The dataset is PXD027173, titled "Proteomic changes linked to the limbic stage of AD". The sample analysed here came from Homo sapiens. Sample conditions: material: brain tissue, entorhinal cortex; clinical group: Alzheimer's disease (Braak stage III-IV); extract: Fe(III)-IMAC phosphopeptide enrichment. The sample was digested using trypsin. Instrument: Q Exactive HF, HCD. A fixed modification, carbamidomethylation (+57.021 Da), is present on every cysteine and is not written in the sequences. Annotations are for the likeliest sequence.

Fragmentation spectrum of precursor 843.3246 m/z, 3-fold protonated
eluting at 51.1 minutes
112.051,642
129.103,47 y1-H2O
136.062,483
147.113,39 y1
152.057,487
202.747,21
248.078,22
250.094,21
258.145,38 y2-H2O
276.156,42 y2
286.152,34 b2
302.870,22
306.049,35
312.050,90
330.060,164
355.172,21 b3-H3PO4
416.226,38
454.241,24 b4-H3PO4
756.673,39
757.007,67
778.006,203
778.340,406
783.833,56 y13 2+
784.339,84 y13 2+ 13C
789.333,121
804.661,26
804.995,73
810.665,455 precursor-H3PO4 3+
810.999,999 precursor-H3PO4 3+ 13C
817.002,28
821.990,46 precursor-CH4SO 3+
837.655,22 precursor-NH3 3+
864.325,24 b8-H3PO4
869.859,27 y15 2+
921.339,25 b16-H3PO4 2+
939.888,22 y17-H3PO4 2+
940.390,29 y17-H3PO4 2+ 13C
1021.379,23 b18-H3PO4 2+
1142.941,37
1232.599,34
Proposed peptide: RES(ph)VAS(ph)GDDRAEEDM(ox)DEAIEK
Assignment confidence: highly likely
Formula: C92H152N28O49P2S; Source protein: Microtubule-associated protein 1B (MAP1B, P46821); Protein positions: 990-1010; Residues whose order the peaks leave open: R1-E2, S3-S6, G7-D8, D9-I19